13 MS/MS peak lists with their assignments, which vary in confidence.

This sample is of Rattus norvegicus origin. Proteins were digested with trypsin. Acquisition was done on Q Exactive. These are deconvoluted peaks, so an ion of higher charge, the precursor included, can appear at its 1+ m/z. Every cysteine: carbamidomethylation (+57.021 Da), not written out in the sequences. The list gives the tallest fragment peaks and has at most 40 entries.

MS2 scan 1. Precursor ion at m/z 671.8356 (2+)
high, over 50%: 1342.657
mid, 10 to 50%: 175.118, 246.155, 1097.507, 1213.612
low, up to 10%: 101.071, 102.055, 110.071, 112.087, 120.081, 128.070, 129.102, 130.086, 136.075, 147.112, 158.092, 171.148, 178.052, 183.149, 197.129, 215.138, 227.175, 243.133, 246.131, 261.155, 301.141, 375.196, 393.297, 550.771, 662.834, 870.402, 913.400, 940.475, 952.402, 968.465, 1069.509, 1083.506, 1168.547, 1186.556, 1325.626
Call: ELAVQIYEEAR and a sodium ion in place of a proton (+21.982 Da), position not fixed by the fragments 0.90
Assigned peaks:
immonium Q 101.071
a_1 102.055
immonium R-NH3 112.087
immonium Y 136.075
y_1-NH3 158.092
y_1 175.118
a_2 215.138
b_2 243.133
y_2 246.155
y_3 375.196
y_9(2+) 550.771
y_7-NH3 913.400
a_8 940.475
b_8 968.465
a_9 1069.509
y_9-NH3 1083.506
b_9 1097.507
b_10 1168.547
y_10 1213.612
precursor 1342.657

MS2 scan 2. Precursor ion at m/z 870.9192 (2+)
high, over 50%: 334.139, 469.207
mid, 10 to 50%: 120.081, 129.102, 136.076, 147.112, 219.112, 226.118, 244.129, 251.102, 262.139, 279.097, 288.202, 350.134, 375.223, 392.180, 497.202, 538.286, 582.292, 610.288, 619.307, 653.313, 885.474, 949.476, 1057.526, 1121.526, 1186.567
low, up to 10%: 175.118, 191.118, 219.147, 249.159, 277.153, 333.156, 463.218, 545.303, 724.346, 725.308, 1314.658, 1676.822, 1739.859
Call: RFYSEGPGAVGEDLDK with an M+1 precursor 0.85
Theoretical neutral mass: 1738.8162 Da | Bonds covered: 6 of 15 | From protein: Dynein, axonemal, heavy chain 10 (Dnah10, A0A8I6A269) | Organism: Rattus norvegicus | Residues the ladder does not order: R1-S4, G6-G11, E12-D13
Assigned peaks:
immonium F 120.081
y_1-H2O 129.102
immonium Y 136.076
y_1 147.112
internal-PGA 226.118
y_2-H2O 244.129
y_2 262.139
y_3 375.223
y_11 1057.526
b_11 1121.526
y_12 1186.567

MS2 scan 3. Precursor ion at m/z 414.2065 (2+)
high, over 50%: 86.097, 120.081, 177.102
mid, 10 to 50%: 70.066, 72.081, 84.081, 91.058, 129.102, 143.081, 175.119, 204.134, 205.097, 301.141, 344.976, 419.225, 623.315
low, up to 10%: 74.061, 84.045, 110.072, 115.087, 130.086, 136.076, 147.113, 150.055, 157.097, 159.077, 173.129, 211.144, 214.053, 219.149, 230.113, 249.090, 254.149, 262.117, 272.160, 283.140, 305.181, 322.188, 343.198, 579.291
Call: GFGFGGTGK 0.99
Theoretical neutral mass: 826.3974 Da | Bonds covered: 6 of 8 | From protein: ATP-dependent RNA helicase DDX1 (Ddx1, Q641Y8) | Organism: Rattus norvegicus | Specificity: one end was not made by the enzyme | Residues the ladder does not order: G1-F2
Assigned peaks:
immonium T 74.061
immonium K-NH3 84.081
immonium F 120.081
y_1-H2O 129.102
y_1-NH3 130.086
y_1 147.113
internal-GT 159.077
a_2 177.102
y_2 204.134
b_2 205.097
b_3 262.117
y_3 305.181
y_5 419.225
y_7 623.315

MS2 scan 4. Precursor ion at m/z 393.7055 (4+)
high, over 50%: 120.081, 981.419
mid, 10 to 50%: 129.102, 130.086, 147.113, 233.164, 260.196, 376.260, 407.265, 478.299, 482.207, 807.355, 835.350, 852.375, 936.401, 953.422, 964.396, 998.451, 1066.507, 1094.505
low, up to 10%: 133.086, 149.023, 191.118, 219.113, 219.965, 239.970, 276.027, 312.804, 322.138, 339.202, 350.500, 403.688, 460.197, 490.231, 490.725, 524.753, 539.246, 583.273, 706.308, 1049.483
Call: KVESLQEEIAFLK, carrying a calcium ion in place of two protons (+37.947 Da) at an undetermined site 0.90
From protein: Vimentin (Vim, P31000) | Organism: Rattus norvegicus
Assigned peaks:
immonium F 120.081
y_1-H2O 129.102
y_1-NH3 130.086
y_1 147.113
internal-AF-CO 191.118
internal-AF 219.113
y_2 260.196
b_3-H2O 339.202
y_3 407.265
y_4 478.299
b_8-H2O(2+) 482.207
b_9-NH3(2+) 539.246
b_10(2+) 583.273
b_7-NH3 835.350
b_7 852.375
a_8 953.422
b_8-NH3 964.396
b_8 981.419
y_8-NH3 998.451
a_9 1066.507
b_9 1094.505

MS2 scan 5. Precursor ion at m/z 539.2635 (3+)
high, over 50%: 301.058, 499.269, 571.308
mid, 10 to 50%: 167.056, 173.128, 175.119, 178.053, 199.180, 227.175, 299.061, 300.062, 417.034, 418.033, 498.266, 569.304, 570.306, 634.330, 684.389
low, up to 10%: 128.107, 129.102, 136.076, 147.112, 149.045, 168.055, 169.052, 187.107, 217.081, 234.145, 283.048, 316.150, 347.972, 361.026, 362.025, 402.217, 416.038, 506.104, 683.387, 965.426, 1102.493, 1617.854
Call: VTDVVNTCHDAGISK 0.60
Assigned peaks:
y_1-H2O 129.102
y_1 147.112
a_2 173.128
y_2 234.145
b_3 316.150
y_10 1102.493

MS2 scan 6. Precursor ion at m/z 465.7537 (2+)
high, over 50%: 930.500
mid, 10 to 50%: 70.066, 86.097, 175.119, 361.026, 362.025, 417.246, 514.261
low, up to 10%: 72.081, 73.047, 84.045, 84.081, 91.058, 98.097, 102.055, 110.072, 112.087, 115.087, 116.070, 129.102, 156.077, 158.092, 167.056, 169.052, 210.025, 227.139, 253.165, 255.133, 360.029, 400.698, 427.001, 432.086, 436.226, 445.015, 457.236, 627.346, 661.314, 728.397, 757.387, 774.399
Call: LREDLER 0.60
Assigned peaks:
immonium E-H2O 84.045
immonium L/I 86.097
immonium E 102.055
immonium R-NH3 112.087
y_1-NH3 158.092
y_1 175.119
b_2-NH3 253.165
y_6-NH3(2+) 400.698
y_3 417.246
precursor-NH3(2+) 457.236
b_4 514.261
b_5 627.346
y_5 661.314
precursor 930.500

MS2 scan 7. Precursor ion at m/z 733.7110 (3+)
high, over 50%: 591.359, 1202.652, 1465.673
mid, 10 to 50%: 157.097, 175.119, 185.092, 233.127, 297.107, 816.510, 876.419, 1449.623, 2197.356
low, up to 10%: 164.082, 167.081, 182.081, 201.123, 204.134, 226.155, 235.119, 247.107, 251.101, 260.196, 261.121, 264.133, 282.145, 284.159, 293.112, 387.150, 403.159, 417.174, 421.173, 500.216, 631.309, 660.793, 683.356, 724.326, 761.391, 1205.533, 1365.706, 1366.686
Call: SPPSYSTLYPSSDPKPPHLK with an M+1 precursor 0.90
Theoretical neutral mass: 2197.1055 Da | Bonds covered: 7 of 19 | From protein: Synaptopodin (Synpo, Q9Z327) | Organism: Rattus norvegicus | Residues the ladder does not order: S1-P2, S4-L8, P10-D13, P14-K15, P16-H18, L19-K20
Assigned peaks:
a_2 157.097
b_2-H2O 167.081
b_2 185.092
internal-PK 226.155
internal-YP-CO 233.127
internal-PH 235.119
internal-SY 251.101
y_2 260.196
internal-YP 261.121
b_3-H2O 264.133
b_3 282.145
internal-PSSD 387.150
y_5 591.359
y_12(2+) 683.356
y_7 816.510
y_11 1202.652
y_12 1365.706

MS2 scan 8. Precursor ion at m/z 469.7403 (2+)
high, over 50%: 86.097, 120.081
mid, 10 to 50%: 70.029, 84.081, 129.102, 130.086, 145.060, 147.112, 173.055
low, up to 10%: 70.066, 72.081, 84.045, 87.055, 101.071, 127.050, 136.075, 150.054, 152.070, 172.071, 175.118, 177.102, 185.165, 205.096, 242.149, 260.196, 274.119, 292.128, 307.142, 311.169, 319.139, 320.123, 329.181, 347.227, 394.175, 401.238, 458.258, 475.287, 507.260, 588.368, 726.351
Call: FGNILSCK 0.99
Theoretical neutral mass: 937.4691 Da | Bonds covered: 6 of 7 | Specificity: one end was not made by the enzyme | Residues the ladder does not order: F1-G2
Assigned peaks:
immonium K-NH3 84.081
immonium L/I 86.097
immonium N 87.055
immonium F 120.081
y_1-H2O 129.102
y_1-NH3 130.086
y_1 147.112
internal-GN 172.071
a_2 177.102
b_2 205.096
y_2 307.142
b_3 319.139
y_3 394.175
y_4 507.260

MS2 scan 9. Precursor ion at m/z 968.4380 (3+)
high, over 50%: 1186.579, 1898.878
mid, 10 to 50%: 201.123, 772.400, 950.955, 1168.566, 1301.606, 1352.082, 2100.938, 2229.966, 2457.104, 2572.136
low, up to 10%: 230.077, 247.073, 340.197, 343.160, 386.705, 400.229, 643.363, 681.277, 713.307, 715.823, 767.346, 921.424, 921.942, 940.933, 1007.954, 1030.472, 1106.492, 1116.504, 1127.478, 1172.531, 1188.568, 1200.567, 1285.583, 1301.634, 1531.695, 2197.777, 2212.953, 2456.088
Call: TVMDGGLESDGPNVTEN(+0.98)GLEDESRPQR 0.98
Theoretical neutral mass: 2902.2887 Da | Bonds covered: 14 of 26 | Residues the ladder does not order: T1-V2, G5-L7, S9-D10, P12-V14, G18-D21, S23-R24, P25-R27
Assigned peaks:
b_2 201.123
internal-DGG 230.077
internal-MD 247.073
internal-DGGL 343.160
y_6(2+) 386.705
y_3 400.229
y_5 643.363
y_12(2+) 715.823
y_6 772.400
y_16(2+) 921.424
y_17-H2O(2+) 940.933
y_20-H2O(2+) 1106.492
y_10-H2O 1168.566
y_10 1186.579
y_11 1301.606
y_25(2+) 1352.082
y_13 1531.695
y_17 1898.878
y_19 2100.938
y_20-NH3 2212.953
y_20 2229.966
y_23 2457.104
y_24 2572.136

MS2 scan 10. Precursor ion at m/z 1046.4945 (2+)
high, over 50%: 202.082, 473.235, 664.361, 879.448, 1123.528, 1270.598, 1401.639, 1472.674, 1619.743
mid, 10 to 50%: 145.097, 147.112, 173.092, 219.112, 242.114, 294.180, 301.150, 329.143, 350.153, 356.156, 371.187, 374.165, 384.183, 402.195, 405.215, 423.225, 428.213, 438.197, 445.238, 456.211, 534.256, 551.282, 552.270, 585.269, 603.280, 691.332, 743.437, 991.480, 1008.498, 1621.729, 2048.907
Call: ATSNVFAMFDQ(+0.98)SQIQEFK 0.75; ATSNVFAMFDQSQ(+0.98)IQEFK 0.10
Too few site-determining ions to place the modification firmly.
Assigned peaks, assuming the first:
a_2 145.097
y_1 147.112
b_2 173.092
internal-SN 202.082
internal-FA 219.112
b_3-H2O 242.114
y_2 294.180
internal-SNV 301.150
internal-FAM 350.153
b_4-H2O 356.156
b_4 374.165
internal-TSNV 402.195
y_3-H2O 405.215
y_3 423.225
a_5 445.238
b_5-NH3 456.211
b_5 473.235
y_4-NH3 534.256
y_4 551.282
b_6-NH3 603.280
y_5 664.361
b_7 691.332
y_7 879.448
y_8-NH3 991.480
y_8 1008.498
y_9 1123.528
y_10 1270.598
y_11 1401.639
y_12 1472.674
y_13 1619.743

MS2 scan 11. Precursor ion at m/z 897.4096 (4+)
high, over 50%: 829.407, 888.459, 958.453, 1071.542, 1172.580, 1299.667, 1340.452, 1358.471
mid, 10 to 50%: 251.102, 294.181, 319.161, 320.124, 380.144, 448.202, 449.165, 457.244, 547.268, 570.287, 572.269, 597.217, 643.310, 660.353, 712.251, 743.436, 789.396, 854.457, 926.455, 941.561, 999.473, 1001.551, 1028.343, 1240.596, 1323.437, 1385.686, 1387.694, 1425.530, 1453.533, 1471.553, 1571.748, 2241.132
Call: HDSEQDNSDNN(+0.98)TIFVQGLGENVTIESVADYFK 0.50; HDSEQDNSDN(+0.98)NTIFVQGLGENVTIESVADYFK 0.35
Too few site-determining ions to place the modification firmly.
Assigned peaks, assuming the first:
y_2 294.181
y_3 457.244
y_4 572.269
b_5 597.217
y_5 643.310
b_6 712.251
y_7 829.407
y_17-H2O(2+) 926.455
y_8 958.453
b_9 1028.343
y_9 1071.542
y_10 1172.580
b_12-H2O 1340.452
b_12 1358.471
y_12 1385.686
b_13-H2O 1453.533
b_13 1471.553
y_14 1571.748

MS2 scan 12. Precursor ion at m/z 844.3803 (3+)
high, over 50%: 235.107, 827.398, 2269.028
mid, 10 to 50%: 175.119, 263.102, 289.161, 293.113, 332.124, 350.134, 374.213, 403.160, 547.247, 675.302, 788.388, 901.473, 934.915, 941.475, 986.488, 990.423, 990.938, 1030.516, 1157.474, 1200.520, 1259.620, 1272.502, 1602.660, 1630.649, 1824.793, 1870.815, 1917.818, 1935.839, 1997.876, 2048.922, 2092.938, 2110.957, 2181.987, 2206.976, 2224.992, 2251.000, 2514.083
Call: DFSALESQLQDTQELLQEENR and a potassium ion in place of a proton (+37.956 Da), position not fixed by the fragments 0.90
From protein: Myosin-9 (Myh9, Q62812) | Organism: Rattus norvegicus
Assigned peaks:
y_1 175.119
a_2 235.107
b_2 263.102
y_2 289.161
b_3-H2O 332.124
b_3 350.134
b_4-H2O 403.160
y_4 547.247
y_5 675.302
y_6 788.388
y_7 901.473
y_16-NH3(2+) 990.938
y_8 1030.516
b_10 1157.474
y_10 1259.620
b_11 1272.502
a_14 1602.660
b_14 1630.649
y_16 1997.876
y_17-H2O 2092.938
y_17 2110.957
y_18 2181.987
y_19-H2O 2251.000
y_19 2269.028

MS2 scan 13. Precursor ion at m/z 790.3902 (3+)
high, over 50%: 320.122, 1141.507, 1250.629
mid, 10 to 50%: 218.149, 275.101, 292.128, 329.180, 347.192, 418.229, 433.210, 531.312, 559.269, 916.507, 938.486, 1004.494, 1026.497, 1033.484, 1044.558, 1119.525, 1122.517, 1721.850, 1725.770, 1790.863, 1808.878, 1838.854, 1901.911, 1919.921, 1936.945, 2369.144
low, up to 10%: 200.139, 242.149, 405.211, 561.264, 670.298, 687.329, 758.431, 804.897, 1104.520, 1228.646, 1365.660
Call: unassigned